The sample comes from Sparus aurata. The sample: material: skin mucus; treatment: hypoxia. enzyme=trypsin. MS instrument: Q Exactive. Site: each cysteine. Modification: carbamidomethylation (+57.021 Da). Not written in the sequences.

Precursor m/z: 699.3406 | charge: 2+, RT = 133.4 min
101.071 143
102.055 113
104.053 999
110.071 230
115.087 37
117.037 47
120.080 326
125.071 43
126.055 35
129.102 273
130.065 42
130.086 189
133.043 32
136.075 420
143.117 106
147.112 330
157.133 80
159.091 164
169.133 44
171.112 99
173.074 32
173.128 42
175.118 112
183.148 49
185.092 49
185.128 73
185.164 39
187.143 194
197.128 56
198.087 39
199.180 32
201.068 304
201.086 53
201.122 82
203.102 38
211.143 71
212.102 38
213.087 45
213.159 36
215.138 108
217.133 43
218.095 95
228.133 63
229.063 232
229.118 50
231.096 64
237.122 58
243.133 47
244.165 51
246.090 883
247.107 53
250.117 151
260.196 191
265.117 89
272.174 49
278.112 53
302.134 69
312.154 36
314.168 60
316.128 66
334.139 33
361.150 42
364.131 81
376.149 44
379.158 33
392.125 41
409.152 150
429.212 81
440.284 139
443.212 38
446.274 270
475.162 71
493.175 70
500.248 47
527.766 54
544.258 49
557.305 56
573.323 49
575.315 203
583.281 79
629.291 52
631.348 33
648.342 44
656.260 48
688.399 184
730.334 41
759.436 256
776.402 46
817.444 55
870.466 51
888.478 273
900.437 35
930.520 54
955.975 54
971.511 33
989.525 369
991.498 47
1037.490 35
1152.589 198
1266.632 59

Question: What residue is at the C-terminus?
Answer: K, lysine.

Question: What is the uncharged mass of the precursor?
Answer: 1396.667 Da = 2 × (m/z − 1.00728).

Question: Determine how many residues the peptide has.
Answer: The peptide has 11 residues.

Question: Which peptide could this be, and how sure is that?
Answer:
- MNYTEAIEWLK [0.99]

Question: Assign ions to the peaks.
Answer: y1 (147.112); y2 (260.196); y3 (446.274); y4 (575.315); y5 (688.399); y6 (759.436); y7 (888.478); y8 (989.525); y9 (1152.589); y10 (1266.632); b2 (246.090); b3 (409.152); y1-18 (129.102); y1-17 (130.086); y4-18 (557.305); y7-18 (870.466); y8-18 (971.511); b2-17 (229.063); b3-17 (392.125); b4-17 (493.175); a2 (218.095); internal AI-28 (157.133); internal AI (185.128); internal EA (201.086); internal TE-28 (203.102); internal TE-18 (213.087); internal IE-28 (215.138); internal TE (231.096); internal YT-28 (237.122); internal IE (243.133); internal YT-18 (247.107); internal NY-28 (250.117); internal YT (265.117); internal NY (278.112); internal TEA (302.134); internal EAI (314.168); internal EW (316.128); internal NYT-18 (361.150); internal NYT (379.158); internal IEW (429.212); internal EAIE (443.212); internal AIEW (500.248); imm(E) (102.055); imm(M) (104.053); imm(Y) (136.075); imm(W) (159.091)